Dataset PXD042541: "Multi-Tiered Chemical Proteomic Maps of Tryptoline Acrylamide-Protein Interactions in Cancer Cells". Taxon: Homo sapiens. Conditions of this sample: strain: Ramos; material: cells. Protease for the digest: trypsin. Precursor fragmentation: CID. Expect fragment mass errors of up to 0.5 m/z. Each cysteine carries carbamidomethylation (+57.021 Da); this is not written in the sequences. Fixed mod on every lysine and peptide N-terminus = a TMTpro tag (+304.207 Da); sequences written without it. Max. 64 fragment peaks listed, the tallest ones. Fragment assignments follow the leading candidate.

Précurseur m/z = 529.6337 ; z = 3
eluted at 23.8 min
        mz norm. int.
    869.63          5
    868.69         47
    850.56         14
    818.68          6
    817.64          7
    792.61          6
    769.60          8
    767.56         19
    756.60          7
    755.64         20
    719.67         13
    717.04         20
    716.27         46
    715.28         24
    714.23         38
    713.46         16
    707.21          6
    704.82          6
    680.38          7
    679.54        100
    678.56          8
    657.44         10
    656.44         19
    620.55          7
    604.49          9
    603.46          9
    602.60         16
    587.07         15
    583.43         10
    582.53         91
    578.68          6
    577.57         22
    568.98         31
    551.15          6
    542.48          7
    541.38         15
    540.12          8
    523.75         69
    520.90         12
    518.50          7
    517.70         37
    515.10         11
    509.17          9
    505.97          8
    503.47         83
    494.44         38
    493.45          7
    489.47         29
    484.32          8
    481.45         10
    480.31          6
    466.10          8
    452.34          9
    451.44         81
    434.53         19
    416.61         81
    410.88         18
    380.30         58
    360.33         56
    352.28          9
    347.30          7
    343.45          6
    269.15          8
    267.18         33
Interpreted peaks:
582.53 → y2
503.47 → b6++
451.44 → y1
523.75 → prec-H2O+++
360.33 → y3++
868.69 → b5
494.44 → b6-H2O++
568.98 → b7++
577.57 → y7++
767.56 → b4
410.88 → y4++
850.56 → b5-H2O
719.67 → y3
520.90 → y6++
583.43 → y2 M+1
604.49 → b3
452.34 → y1 M+1
869.63 → b5 M+1
Plausible peptides:
1) EIGYTHMK - near certain
Molecular formula: C59[13C]14H117N13[15N]4O19S
Share of listed intensity explained: 44%
Cleavages seen: 7 of 7
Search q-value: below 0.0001
Species: Homo sapiens
Precursor neutral mass: 1585.879 Da